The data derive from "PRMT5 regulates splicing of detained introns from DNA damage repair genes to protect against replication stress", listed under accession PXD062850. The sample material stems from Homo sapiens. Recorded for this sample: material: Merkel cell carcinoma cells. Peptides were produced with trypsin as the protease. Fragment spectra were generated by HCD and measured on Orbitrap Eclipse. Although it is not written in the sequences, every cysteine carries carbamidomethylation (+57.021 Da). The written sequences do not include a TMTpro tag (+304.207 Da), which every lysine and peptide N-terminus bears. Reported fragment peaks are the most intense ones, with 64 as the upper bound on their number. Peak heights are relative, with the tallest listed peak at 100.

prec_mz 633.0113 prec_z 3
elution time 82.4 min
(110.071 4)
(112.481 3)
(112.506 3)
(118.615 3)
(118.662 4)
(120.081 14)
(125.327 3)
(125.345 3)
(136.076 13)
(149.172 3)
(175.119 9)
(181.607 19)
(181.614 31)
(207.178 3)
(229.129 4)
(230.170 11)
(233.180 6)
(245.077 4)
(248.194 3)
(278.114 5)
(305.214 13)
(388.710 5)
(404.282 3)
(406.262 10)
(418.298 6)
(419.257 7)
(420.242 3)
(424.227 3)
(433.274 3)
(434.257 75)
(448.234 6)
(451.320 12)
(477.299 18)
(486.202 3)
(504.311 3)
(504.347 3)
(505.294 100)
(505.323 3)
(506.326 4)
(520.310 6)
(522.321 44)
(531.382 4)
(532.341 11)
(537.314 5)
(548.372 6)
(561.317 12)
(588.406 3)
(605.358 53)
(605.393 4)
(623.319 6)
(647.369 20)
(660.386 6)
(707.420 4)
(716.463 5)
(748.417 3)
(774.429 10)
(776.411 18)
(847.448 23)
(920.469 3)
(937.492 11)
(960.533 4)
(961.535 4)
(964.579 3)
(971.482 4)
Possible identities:
#1 GGLDEALYNVIAMAR	secure
Elemental formula: C77[13C]7H138N20[15N]2O25S
Precursor error: +1.1 ppm
Matched intensity: 26%
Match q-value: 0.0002
From protein: Selenocysteine insertion sequence-binding protein 2-like (SECISBP2L, Q93073)
Stretches of unproven order: G1-G2, A12-A14
Annotated peaks: {"175.119": "y1", "448.234": "y4", "561.317": "y5", "660.386": "y6", "774.429": "y7", "937.492": "y8", "419.257": "b2", "532.341": "b3", "647.369": "b4", "776.411": "b5", "847.448": "b6", "960.533": "b7", "229.129": "y2-NH3", "920.469": "y8-NH3", "504.347": "a3", "748.417": "a5", "136.076": "Imm-Y", "305.214": "intact tag", "961.535": "b7 isotope"}
Looks chimeric with: LLGQFTLIGIPPAPR (3+), giving b2 531.382, y5 537.314, b3 588.406, y7 707.420, b4 716.463, b6 964.579